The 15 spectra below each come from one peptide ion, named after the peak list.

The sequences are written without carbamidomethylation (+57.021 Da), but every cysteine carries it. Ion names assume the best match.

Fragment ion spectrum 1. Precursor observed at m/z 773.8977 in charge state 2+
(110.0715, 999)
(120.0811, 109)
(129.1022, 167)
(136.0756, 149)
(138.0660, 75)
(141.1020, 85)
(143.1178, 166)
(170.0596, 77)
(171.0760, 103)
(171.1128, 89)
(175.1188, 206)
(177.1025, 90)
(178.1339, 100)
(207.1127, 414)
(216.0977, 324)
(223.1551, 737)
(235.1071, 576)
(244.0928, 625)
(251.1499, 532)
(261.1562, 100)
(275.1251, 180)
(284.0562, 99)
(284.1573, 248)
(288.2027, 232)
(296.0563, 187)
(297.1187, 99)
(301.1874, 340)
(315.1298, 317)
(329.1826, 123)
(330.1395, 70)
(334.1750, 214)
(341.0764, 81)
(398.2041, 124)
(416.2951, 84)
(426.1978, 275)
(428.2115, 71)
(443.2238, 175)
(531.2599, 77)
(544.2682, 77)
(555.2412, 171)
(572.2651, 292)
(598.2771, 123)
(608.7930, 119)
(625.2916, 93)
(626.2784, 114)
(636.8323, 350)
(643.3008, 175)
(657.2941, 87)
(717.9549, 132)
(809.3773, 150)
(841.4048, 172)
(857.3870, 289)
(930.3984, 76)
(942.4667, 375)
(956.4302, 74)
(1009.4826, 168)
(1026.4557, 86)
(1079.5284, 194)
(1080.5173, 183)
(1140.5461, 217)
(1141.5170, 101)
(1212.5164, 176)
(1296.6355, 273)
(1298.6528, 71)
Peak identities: 261.1562 (y2); 809.3773 (y8); 1009.4826 (y10); 1296.6355 (y13); 251.1499 (b2); 129.1022 (y1-H2O); 223.1551 (a2); 216.0977 (int(GSA)); 329.1826 (int(IGSA)); 110.0715 (immonium H); 120.0811 (immonium F)
Top hit: HITSVSIGSAEGFNK
Reliability: 90%

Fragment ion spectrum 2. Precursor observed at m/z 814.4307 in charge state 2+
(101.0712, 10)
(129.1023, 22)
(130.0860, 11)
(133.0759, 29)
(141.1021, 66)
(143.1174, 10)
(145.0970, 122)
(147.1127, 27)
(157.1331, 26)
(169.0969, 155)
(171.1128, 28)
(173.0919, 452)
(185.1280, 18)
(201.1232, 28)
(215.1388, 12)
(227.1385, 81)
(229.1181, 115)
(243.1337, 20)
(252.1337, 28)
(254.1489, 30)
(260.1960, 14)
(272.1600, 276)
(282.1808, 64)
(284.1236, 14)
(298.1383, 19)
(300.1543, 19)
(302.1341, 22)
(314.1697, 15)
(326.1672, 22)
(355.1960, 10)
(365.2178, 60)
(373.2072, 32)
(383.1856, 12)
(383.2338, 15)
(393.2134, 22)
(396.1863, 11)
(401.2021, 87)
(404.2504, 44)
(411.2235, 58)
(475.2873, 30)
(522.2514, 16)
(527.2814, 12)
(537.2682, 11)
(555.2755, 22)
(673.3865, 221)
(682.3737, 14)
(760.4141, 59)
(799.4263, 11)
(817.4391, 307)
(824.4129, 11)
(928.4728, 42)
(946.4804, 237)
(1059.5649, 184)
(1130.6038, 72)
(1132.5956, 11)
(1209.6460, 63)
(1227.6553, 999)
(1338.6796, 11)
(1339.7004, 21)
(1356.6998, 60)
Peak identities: 147.1127 (y1); 260.1960 (y2); 404.2504 (y4); 475.2873 (y5); 673.3865 (y7); 760.4141 (y8); 817.4391 (y9); 946.4804 (y10); 1059.5649 (y11); 1130.6038 (y12); 1227.6553 (y13); 1356.6998 (y14); 173.0919 (b2); 272.1600 (b3); 401.2021 (b4); 682.3737 (b7); 129.1023 (y1-H2O); 130.0860 (y1-NH3); 799.4263 (y9-H2O); 928.4728 (y10-H2O); 1209.6460 (y13-H2O); 1338.6796 (y14-H2O); 254.1489 (b3-H2O); 145.0970 (a2); 373.2072 (a4); 141.1021 (int(PA-CO)); 143.1174 (int(AV-CO)); 157.1331 (int(AL-CO)); 169.0969 (int(PA)); 171.1128 (int(AV)); 185.1280 (int(AL)); 201.1232 (int(SL)); 215.1388 (int(LE-CO)); 229.1181 (int(VE)); 243.1337 (int(LE)); 282.1808 (int(PAL)); 298.1383 (int(EPA)); 300.1543 (int(AVE)); 314.1697 (int(ALE)); 411.2235 (int(EPAL)); 527.2814 (int(PTAGSL)); 555.2755 (int(PALEGS))
Top hit: TAVEPALEGSPTAGSLK
Reliability: 99%

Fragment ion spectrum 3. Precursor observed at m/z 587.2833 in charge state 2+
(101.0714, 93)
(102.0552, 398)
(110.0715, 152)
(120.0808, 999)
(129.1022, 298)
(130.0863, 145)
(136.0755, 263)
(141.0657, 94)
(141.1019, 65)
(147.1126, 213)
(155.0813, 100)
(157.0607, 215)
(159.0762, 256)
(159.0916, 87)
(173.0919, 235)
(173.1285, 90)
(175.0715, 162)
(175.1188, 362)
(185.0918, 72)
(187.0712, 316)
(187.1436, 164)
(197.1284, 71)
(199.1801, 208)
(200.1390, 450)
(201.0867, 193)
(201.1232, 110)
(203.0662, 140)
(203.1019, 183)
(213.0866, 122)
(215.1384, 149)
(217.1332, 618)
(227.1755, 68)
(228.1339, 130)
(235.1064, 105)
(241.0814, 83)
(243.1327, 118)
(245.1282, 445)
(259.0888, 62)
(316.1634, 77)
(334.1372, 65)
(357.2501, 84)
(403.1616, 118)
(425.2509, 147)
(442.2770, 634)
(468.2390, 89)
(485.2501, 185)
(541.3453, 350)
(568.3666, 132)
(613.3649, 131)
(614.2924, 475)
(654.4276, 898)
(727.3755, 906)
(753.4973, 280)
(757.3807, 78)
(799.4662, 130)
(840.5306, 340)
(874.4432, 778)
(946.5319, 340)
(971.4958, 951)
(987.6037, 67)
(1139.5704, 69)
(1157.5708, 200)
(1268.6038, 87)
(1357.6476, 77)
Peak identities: 175.1188 (y1); 485.2501 (y3); 614.2924 (y4); 727.3755 (y5); 874.4432 (y6); 971.4958 (y7); 203.0662 (b2); 175.0715 (a2); 102.0552 (immonium E); 120.0808 (immonium F); 136.0755 (immonium Y)
Top hit: SDPFLEFYR
Reliability: 99%

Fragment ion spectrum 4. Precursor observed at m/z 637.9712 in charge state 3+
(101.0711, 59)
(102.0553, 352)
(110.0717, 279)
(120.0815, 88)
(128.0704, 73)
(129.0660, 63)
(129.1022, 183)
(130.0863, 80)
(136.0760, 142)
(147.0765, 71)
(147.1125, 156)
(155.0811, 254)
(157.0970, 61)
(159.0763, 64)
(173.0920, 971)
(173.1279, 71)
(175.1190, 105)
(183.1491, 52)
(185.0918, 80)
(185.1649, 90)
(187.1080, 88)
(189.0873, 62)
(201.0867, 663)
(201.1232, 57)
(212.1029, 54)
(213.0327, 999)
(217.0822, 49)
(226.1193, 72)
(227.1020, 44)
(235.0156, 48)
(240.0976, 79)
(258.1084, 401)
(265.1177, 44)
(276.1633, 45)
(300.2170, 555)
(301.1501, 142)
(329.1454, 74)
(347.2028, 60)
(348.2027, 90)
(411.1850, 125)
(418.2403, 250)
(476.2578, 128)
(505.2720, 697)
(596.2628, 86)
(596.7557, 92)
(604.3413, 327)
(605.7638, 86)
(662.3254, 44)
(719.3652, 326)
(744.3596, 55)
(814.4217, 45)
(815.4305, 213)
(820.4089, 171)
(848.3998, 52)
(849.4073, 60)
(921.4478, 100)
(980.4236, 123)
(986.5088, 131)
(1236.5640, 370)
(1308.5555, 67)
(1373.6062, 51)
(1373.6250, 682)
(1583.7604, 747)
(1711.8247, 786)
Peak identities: 175.1190 (y1); 276.1633 (y2); 347.2028 (y3); 418.2403 (y4); 505.2720 (y5); 604.3413 (y6); 719.3652 (y7); 820.4089 (y8); 921.4478 (y9); 1236.5640 (y12); 1373.6250 (y13); 1583.7604 (y15); 1711.8247 (y17); 201.0867 (b2); 258.1084 (b3); 329.1454 (b4); 1308.5555 (b13); 240.0976 (b3-H2O); 173.0920 (a2); 301.1501 (a4); 101.0711 (int(GA-CO)); 129.0660 (int(GA)); 159.0763 (int(SA)); 187.1080 (int(VS)); 189.0873 (int(TD-CO)); 217.0822 (int(TD)); 226.1193 (int(GAP)); 348.2027 (int(PLH)); 102.0553 (immonium E); 110.0717 (immonium H)
Top hit: AEGAPLHGEETTDVSAATR
Reliability: 99%

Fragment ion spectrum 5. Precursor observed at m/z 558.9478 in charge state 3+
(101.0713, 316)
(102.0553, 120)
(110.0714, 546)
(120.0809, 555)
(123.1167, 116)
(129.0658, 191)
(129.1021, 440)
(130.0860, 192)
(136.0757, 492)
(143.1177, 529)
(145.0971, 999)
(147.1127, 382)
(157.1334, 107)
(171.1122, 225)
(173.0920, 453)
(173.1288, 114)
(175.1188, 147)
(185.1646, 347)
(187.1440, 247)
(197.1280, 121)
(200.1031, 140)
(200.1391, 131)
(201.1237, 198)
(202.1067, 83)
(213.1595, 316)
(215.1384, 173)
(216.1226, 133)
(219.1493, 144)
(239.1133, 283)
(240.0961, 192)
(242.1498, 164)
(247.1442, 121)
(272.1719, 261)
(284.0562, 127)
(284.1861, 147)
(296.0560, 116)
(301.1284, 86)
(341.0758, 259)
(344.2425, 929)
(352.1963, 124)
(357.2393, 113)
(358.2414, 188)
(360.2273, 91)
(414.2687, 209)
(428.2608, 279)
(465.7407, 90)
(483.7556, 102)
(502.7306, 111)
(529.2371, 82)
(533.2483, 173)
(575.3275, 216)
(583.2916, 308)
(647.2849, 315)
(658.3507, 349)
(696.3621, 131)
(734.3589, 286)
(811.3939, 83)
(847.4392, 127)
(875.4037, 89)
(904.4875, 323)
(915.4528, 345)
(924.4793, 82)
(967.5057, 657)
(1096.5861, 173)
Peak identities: 175.1188 (y1); 272.1719 (y2); 533.2483 (y4); 875.4037 (y7); 173.0920 (b2); 915.4528 (b8); 583.2916 (y5-CH4SO); 145.0971 (a2); 352.1963 (int(LTH)); 529.2371 (int(HYLD)); 110.0714 (immonium H); 136.0757 (immonium Y)
Top hit: TALTHYLDINNM(ox)PR
Reliability: 99%

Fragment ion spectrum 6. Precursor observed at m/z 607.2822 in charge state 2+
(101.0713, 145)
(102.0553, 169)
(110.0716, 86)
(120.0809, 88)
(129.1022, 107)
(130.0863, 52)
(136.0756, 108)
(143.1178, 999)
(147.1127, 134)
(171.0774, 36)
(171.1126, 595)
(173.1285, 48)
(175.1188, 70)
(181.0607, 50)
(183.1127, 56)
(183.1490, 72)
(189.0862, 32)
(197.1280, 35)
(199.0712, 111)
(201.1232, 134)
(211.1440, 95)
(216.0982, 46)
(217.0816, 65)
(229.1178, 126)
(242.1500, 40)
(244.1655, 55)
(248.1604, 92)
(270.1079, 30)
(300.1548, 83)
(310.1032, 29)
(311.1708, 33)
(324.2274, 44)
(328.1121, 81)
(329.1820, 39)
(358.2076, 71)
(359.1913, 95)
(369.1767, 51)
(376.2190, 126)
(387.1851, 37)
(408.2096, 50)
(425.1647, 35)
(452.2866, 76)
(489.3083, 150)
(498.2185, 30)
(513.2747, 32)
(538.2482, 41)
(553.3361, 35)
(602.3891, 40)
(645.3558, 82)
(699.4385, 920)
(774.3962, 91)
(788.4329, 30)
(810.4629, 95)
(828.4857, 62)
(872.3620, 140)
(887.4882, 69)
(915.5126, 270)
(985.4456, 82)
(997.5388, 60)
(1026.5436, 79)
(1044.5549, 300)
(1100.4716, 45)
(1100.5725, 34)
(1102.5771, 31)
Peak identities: 147.1127 (y1); 408.2096 (y4); 872.3620 (y8); 985.4456 (y9); 1100.4716 (y10); 229.1178 (b2); 129.1022 (y1-H2O); 130.0863 (y1-NH3); 201.1232 (a2); 102.0553 (immonium E); 136.0756 (immonium Y)
Top hit: LDLGDEYSSSK
Reliability: 90%

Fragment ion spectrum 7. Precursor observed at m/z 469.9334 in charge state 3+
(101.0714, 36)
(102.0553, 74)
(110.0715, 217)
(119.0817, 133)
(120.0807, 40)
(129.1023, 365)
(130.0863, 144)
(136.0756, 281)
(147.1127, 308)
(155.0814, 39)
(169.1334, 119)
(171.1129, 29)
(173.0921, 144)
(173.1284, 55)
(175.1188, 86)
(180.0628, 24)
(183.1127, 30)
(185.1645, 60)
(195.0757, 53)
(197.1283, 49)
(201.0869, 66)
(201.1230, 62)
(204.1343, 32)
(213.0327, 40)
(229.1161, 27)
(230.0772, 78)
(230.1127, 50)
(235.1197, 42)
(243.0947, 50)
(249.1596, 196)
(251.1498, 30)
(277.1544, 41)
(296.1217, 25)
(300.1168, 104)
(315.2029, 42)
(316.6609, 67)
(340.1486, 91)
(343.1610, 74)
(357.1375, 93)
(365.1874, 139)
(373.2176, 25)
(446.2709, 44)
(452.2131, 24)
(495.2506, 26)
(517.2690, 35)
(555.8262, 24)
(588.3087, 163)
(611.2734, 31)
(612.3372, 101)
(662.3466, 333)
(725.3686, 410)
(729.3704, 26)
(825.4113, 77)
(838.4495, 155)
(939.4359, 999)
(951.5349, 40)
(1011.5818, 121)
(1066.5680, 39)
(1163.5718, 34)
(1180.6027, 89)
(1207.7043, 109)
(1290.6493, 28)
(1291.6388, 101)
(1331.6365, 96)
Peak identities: 147.1127 (y1); 315.2029 (y3); 612.3372 (y6); 1011.5818 (y10); 555.8262 (y11++); 1207.7043 (y12); 201.0869 (b2); 129.1023 (y1-H2O); 130.0863 (y1-NH3); 201.1230 (y2-NH3); 173.0921 (a2); 102.0553 (immonium E)
Top hit: AEPVSALKPEAPAK
Reliability: 90%

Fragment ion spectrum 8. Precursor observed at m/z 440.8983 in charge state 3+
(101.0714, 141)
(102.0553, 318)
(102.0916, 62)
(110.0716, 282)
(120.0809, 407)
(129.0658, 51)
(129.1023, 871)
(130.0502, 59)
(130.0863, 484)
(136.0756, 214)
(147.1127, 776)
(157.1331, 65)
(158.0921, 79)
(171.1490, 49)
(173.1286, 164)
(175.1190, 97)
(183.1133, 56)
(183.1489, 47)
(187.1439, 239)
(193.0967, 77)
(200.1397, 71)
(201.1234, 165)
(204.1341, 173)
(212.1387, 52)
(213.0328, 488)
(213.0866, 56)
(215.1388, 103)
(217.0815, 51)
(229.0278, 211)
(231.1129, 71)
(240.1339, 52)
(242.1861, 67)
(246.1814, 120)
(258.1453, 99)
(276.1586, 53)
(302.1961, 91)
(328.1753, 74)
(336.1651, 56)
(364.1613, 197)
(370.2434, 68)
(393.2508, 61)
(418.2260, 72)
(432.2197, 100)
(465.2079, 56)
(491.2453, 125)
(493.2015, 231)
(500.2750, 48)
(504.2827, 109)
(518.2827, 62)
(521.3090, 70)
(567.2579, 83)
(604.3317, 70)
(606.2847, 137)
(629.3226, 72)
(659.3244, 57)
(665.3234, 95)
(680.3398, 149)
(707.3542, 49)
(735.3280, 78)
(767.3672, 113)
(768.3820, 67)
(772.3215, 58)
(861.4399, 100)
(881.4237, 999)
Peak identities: 147.1127 (y1); 246.1814 (y2); 393.2508 (y3); 521.3090 (y4); 242.1861 (b2); 370.2434 (b3); 129.1023 (y1-H2O); 130.0863 (y1-NH3); 504.2827 (y4-NH3); 101.0714 (immonium Q); 102.0553 (immonium E); 120.0809 (immonium F)
Top hit: KLQEDGEQFVK
Reliability: 99%

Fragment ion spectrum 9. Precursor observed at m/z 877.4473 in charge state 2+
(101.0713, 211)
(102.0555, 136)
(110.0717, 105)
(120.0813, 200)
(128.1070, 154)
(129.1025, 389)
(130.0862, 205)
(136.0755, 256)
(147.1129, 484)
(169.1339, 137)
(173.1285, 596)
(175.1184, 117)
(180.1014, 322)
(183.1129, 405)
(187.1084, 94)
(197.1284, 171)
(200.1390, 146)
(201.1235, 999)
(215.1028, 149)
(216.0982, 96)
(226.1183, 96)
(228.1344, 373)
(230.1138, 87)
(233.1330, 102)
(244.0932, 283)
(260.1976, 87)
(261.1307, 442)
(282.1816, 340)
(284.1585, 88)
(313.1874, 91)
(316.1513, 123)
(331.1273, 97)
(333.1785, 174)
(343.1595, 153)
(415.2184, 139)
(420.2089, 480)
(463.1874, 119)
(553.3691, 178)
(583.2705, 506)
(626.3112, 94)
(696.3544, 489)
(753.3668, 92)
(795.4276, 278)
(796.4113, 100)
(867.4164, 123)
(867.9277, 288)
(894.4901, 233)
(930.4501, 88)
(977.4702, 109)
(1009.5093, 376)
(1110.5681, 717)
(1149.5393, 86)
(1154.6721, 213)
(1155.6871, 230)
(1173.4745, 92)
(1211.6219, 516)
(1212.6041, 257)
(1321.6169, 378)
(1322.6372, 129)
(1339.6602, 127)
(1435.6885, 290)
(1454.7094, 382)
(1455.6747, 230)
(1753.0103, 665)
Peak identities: 147.1129 (y1); 333.1785 (y3); 420.2089 (y4); 583.2705 (y5); 696.3544 (y6); 795.4276 (y7); 894.4901 (y8); 1009.5093 (y9); 1110.5681 (y10); 1211.6219 (y11); 1339.6602 (y12); 1454.7094 (y13); 201.1235 (b2); 415.2184 (b4); 129.1025 (y1-H2O); 130.0862 (y1-NH3); 316.1513 (y3-NH3); 1322.6372 (y12-NH3); 183.1129 (b2-H2O); 282.1816 (b3-H2O); 626.3112 (b6-H2O); 173.1285 (a2); 187.1084 (int(VD-CO)); 215.1028 (int(VD)); 216.0982 (int(DQ-CO)); 230.1138 (int(QT)); 244.0932 (int(DQ)); 343.1595 (int(VDQ)); 101.0713 (immonium Q); 136.0755 (immonium Y)
Top hit: VTVDQTTDVVLYSADK
Reliability: 99%

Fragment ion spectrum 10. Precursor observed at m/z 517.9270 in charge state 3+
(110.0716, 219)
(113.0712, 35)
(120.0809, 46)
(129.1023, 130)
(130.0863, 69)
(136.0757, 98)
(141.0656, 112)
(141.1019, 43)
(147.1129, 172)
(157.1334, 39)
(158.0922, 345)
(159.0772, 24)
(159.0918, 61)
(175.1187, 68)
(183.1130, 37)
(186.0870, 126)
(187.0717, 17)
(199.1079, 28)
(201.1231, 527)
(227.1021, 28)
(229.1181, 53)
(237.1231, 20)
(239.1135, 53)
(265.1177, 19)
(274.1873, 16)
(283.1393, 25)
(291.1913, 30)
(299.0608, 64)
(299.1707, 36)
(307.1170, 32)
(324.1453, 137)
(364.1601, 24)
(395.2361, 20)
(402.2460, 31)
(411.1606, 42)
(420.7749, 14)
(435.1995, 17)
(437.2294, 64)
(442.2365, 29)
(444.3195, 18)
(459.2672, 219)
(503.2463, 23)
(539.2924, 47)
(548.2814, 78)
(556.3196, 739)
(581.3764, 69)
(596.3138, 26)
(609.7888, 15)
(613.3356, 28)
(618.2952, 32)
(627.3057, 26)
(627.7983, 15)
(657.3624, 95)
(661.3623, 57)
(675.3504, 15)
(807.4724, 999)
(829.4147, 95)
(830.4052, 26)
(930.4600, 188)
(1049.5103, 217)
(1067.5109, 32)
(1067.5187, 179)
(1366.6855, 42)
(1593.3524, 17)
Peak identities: 175.1187 (y1); 274.1873 (y2); 402.2460 (y3); 459.2672 (y4); 556.3196 (y5); 657.3624 (y6); 829.4147 (y8); 930.4600 (y9); 1067.5187 (y10); 627.3057 (y11++); 1366.6855 (y12); 186.0870 (b2); 299.1707 (b3); 442.2365 (y4-NH3); 539.2924 (y5-NH3); 1049.5103 (y10-H2O); 618.2952 (y11-H2O++); 158.0922 (a2); 141.0656 (int(TG-H2O)); 159.0772 (int(TG)); 199.1079 (int(TP)); 239.1135 (int(HT)); 283.1393 (int(PGQ)); 324.1453 (int(WH)); 411.1606 (int(HTGD)); 437.2294 (int(LWH)); 110.0716 (immonium H); 159.0918 (immonium W)
Top hit: NALWHTGDTPGQVR
Reliability: 99%

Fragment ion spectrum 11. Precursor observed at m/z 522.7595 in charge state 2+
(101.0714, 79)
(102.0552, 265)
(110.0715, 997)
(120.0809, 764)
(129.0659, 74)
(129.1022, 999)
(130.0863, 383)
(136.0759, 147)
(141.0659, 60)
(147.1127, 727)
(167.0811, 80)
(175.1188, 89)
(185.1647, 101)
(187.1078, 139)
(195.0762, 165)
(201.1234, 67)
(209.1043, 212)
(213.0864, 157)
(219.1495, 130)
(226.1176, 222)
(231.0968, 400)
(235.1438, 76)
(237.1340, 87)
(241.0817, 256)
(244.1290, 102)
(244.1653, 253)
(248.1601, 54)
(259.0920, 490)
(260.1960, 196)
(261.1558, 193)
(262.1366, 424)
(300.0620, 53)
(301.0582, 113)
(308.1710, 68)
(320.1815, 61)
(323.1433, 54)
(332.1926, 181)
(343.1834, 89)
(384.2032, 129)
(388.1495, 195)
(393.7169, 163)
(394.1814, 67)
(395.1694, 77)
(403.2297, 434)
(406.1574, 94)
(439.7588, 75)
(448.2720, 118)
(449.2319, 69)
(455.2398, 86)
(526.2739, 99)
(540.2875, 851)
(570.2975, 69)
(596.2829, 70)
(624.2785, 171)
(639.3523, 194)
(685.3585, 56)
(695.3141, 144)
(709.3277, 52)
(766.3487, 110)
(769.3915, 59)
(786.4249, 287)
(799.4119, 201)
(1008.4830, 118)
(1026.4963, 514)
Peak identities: 147.1127 (y1); 261.1558 (y2); 332.1926 (y3); 403.2297 (y4); 540.2875 (y5); 639.3523 (y6); 320.1815 (y6++); 786.4249 (y7); 393.7169 (y7++); 259.0920 (b2); 406.1574 (b3); 129.1022 (y1-H2O); 130.0863 (y1-NH3); 244.1290 (y2-NH3); 262.1366 (y5-NH3++); 769.3915 (y7-NH3); 449.2319 (y8-H2O++); 241.0817 (b2-H2O); 388.1495 (b3-H2O); 624.2785 (b5-H2O); 695.3141 (b6-H2O); 766.3487 (b7-H2O); 102.0552 (a1); 231.0968 (a2); 209.1043 (int(HA)); 237.1340 (int(VH)); 308.1710 (int(VHA)); 384.2032 (int(FVH)); 394.1814 (int(HAAN)); 455.2398 (int(FVHA)); 110.0715 (immonium H); 120.0809 (immonium F)
Top hit: EEFVHAANK
Reliability: 99%

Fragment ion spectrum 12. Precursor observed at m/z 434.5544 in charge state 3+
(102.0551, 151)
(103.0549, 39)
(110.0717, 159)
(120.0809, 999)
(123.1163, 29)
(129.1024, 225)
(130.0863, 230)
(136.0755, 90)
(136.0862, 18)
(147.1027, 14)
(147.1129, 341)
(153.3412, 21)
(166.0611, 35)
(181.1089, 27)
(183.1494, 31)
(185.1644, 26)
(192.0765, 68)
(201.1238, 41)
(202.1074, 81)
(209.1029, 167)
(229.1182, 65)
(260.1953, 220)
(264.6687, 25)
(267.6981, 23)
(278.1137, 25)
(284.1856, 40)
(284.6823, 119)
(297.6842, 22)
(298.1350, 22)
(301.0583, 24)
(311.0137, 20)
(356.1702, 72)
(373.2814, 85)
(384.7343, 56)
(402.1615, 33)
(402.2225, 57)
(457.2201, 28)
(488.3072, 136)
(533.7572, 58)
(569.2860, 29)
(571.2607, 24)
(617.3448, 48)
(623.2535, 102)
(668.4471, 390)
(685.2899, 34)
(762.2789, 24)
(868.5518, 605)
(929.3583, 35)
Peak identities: 147.1129 (y1); 260.1953 (y2); 373.2814 (y3); 488.3072 (y4); 617.3448 (y5); 356.1702 (b3); 457.2201 (b4); 571.2607 (b5); 929.3583 (b8); 129.1024 (y1-H2O); 130.0863 (y1-NH3); 533.7572 (y9-NH3++); 569.2860 (y10-NH3++); 181.1089 (int(AH-CO)); 201.1238 (int(DL-CO)); 209.1029 (int(AH)); 229.1182 (int(DL)); 102.0551 (immonium E); 110.0717 (immonium H); 120.0809 (immonium F)
Top hit: FAHTNNEDLLK
Reliability: 99%

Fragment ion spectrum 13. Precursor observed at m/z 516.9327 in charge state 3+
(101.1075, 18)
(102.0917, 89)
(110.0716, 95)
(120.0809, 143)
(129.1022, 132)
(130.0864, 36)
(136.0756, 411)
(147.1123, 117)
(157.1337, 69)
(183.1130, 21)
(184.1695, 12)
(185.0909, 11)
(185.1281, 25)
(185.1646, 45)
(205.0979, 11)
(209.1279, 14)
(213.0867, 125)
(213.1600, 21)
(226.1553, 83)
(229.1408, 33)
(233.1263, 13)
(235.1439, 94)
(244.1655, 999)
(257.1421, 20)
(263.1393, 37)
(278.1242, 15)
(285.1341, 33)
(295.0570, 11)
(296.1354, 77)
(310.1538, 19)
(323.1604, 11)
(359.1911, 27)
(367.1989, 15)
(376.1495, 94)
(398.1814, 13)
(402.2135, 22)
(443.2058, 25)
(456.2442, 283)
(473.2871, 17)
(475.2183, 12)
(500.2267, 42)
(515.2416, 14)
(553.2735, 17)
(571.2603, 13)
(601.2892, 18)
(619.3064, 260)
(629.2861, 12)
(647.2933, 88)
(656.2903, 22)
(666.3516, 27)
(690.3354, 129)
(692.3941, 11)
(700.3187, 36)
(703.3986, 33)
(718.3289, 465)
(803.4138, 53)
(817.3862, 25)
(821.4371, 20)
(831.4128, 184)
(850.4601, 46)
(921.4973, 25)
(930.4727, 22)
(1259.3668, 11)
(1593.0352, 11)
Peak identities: 147.1123 (y1); 244.1655 (y2); 359.1911 (y3); 456.2442 (y4); 619.3064 (y5); 310.1538 (y5++); 296.1354 (b3); 443.2058 (b4); 500.2267 (b5); 647.2933 (b6); 718.3289 (b7); 831.4128 (b8); 930.4727 (b9); 129.1022 (y1-H2O); 130.0864 (y1-NH3); 226.1553 (y2-H2O); 601.2892 (y5-H2O); 278.1242 (b3-H2O); 629.2861 (b6-H2O); 700.3187 (b7-H2O); 690.3354 (a7); 803.4138 (a8); 157.1337 (int(AI-CO)); 185.0909 (int(PD-CO)); 185.1281 (int(AI)); 185.1646 (int(IV-CO)); 205.0979 (int(FG)); 213.0867 (int(PD)); 213.1600 (int(IV)); 235.1439 (int(VY-CO)); 263.1393 (int(VY)); 285.1341 (int(HF)); 376.1495 (int(YPD)); 475.2183 (int(VYPD)); 101.1075 (immonium K); 110.0716 (immonium H); 120.0809 (immonium F); 136.0756 (immonium Y)
Top hit: GTHFGFAIVYPDPK
Reliability: 99%

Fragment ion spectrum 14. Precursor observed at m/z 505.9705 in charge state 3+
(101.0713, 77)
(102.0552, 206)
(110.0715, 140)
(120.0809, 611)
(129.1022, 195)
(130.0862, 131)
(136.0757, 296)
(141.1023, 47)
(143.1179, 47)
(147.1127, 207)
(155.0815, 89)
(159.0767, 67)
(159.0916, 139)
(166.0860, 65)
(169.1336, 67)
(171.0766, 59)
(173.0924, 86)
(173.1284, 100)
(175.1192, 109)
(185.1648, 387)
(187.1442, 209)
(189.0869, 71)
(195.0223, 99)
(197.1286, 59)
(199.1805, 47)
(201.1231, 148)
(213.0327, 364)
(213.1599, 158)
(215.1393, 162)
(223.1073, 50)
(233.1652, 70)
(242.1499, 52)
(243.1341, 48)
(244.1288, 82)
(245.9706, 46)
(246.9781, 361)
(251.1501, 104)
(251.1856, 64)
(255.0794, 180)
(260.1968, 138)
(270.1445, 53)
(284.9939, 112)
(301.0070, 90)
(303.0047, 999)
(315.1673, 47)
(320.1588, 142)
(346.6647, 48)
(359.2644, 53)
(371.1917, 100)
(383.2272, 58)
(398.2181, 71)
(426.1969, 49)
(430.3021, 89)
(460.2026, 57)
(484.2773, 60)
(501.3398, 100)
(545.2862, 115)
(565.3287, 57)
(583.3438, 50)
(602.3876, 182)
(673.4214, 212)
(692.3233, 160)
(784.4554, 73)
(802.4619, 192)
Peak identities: 147.1127 (y1); 260.1968 (y2); 359.2644 (y3); 430.3021 (y4); 501.3398 (y5); 602.3876 (y6); 673.4214 (y7); 802.4619 (y8); 213.1599 (b2); 129.1022 (y1-H2O); 130.0862 (y1-NH3); 784.4554 (y8-H2O); 383.2272 (b4-H2O); 583.3438 (b6-H2O); 185.1648 (a2); 242.1499 (int(AAV)); 244.1288 (int(ATA)); 315.1673 (int(ATAA)); 102.0552 (immonium E)
Top hit: VISTVTLEATAAVLK
Reliability: 99%

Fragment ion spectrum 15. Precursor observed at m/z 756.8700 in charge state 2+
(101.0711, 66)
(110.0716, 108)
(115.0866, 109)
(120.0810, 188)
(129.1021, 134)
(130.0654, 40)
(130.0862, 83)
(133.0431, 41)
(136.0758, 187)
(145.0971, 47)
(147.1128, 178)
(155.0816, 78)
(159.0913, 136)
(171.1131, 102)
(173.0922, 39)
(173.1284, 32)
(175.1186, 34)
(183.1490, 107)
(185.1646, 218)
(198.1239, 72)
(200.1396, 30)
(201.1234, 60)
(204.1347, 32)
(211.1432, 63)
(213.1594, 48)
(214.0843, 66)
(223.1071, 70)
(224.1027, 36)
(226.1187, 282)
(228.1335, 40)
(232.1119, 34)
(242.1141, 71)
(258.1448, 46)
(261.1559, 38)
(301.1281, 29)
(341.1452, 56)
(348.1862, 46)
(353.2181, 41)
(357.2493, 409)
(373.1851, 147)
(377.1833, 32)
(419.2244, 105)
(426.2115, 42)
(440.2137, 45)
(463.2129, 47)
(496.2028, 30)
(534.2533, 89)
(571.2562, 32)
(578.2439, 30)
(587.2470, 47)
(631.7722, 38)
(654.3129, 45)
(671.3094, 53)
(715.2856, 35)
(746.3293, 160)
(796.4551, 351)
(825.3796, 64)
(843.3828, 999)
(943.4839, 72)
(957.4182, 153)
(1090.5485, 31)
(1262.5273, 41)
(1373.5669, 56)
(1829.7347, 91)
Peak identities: 147.1128 (y1); 357.2493 (y3); 796.4551 (y8); 943.4839 (y9); 1090.5485 (y10); 173.0922 (b2); 129.1021 (y1-H2O); 130.0862 (y1-NH3); 155.0816 (b2-H2O); 242.1141 (b3-H2O); 145.0971 (a2); 341.1452 (int(PGDA)); 440.2137 (int(PGDAV)); 120.0810 (immonium F); 136.0758 (immonium Y)
Top hit: ATSYFM(ox)PGDAVPIK
Reliability: 90%

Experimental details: Species: Danio rerio. For digestion, trypsin was used. The instrument in this experiment was Q Exactive. Peaks come from MaxQuant's processed lists, in which most multiply charged fragments are given as 1+.